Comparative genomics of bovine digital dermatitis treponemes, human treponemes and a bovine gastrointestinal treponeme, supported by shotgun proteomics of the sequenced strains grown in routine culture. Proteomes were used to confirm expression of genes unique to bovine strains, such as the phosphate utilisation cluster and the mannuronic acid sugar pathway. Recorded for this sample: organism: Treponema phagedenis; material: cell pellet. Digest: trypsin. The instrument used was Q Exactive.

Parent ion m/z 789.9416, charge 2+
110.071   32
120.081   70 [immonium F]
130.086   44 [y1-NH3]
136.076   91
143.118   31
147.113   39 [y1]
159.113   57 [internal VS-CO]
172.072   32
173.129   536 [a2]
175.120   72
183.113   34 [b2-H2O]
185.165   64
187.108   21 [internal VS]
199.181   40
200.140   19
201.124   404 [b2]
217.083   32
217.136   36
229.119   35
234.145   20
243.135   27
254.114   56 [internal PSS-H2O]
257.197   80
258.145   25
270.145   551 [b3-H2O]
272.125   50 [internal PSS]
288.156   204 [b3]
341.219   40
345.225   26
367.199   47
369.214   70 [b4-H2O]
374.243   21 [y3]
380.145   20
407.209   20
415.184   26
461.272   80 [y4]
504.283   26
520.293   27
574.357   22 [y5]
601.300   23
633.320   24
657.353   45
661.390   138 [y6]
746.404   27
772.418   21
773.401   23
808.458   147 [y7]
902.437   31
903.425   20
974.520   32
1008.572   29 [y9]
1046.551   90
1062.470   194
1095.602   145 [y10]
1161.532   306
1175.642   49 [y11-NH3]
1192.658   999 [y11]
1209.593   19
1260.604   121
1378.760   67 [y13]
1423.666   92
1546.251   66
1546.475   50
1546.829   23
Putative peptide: TVSVPSSLFSLSNIK (high, 99%)
Error: +1.4 ppm
Matched intensity: 65%
Backbone bonds with an ion: 11 of 14
Observed mass: 1577.869 Da
Stretches of unproven order: T1-V2, S7-L8, N13-I14